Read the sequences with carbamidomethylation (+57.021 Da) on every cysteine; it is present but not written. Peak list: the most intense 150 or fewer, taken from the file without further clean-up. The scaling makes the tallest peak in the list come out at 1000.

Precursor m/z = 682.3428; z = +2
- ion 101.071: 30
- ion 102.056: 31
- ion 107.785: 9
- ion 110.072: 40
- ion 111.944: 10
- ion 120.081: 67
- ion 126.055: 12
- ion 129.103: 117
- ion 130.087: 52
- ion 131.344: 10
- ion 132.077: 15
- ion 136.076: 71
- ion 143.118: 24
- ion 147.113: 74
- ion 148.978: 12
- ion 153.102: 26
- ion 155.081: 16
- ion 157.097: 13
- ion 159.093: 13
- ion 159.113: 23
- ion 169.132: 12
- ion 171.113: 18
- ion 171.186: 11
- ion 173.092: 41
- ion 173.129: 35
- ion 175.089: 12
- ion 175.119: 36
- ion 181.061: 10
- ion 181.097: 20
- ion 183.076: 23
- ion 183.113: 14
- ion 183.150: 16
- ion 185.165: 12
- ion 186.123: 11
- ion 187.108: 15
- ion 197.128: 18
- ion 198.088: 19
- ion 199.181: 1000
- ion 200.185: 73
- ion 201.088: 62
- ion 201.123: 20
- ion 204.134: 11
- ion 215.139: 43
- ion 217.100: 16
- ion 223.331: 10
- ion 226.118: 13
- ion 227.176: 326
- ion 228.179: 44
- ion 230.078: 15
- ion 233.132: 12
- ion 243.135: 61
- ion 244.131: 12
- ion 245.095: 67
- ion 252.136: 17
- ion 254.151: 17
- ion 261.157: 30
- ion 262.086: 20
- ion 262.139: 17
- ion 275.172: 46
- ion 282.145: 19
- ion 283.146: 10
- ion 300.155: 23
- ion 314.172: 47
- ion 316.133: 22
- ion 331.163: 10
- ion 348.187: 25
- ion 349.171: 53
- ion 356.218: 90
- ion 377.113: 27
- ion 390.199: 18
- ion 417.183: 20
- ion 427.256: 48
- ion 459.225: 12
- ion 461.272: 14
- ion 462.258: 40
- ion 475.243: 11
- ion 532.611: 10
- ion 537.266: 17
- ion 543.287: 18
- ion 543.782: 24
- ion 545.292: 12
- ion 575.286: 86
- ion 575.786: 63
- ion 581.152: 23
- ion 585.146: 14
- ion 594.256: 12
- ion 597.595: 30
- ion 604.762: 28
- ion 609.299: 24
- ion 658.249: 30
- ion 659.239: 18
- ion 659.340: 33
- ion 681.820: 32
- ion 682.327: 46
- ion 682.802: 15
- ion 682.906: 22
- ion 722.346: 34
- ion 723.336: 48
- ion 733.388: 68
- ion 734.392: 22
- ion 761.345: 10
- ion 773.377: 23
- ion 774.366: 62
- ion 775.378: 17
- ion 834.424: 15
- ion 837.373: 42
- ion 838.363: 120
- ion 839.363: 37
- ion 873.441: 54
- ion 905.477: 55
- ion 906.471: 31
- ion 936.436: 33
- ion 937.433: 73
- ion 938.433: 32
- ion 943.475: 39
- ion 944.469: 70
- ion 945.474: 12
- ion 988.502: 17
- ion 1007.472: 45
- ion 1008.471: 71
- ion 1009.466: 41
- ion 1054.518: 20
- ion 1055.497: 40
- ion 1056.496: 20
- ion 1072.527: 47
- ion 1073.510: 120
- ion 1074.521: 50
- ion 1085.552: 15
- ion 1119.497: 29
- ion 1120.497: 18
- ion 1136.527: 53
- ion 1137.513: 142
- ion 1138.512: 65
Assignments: 102.056 Imm-E; 129.103 y1-H2O; 130.087 y1-NH3; 143.118 internal AV-CO; 147.113 y1; 171.113 internal AV; 173.092 internal EA-CO; 173.129 internal LS-CO; 183.076 internal EA-H2O; 183.113 internal LS-H2O; 199.181 a2; 200.185 a2 M+1; 201.088 internal EA; 201.123 internal LS; 215.139 internal IE-CO; 227.176 b2; 228.179 b2 M+1; 230.078 internal DN; 243.135 internal IE; 244.131 y2-H2O; 262.086 internal NM(+15.99); 262.139 y2; 282.145 internal EAV-H2O; 300.155 internal EAV; 314.172 internal IEA; 331.163 y3-H2O; 349.171 y3; 356.218 b3; 377.113 internal DNM(+15.99); 427.256 b4; 462.258 y4; 545.292 y5-CH4SO; 609.299 y5; 659.340 y6-CH4SO; 723.336 y6; 774.366 y7-CH4SO; 838.363 y7; 839.363 y7 M+1; 937.433 y8; 938.433 y8 M+1; 944.469 y9-CH4SO; 945.474 y9-CH4SO M+1; 1008.471 y9; 1009.466 y9 M+1; 1073.510 y10-CH4SO; 1074.521 y10-CH4SO M+1; 1119.497 y10-H2O; 1120.497 y10-H2O M+1; 1137.513 y10; 1138.512 y10 M+1
Leading candidate: LIEAVDNM(+15.99)LSN(+0.98)K
Conf.: high
Next best: LIEAVDN(+0.98)M(+15.99)LSNK [very low]
These differ only in where the modification sits.
Formula: C57H98N14O22S
Precursor mass error: +0.7 ppm
Matched intensity: 63%
Observed mass: 1362.671 Da
Order taken from the database: none

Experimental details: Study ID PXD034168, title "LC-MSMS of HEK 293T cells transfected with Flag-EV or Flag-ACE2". The sample is from Homo sapiens. Sample conditions: strain: HEK293T; material: cell lysate; genotype: Flag empty vector; treatment: bait: none (Flag empty vector control); extract: anti-FLAG M2 immunoprecipitation, whole gel lane. Peptides were produced with trypsin as the protease. Instrument: Q Exactive HF, HCD.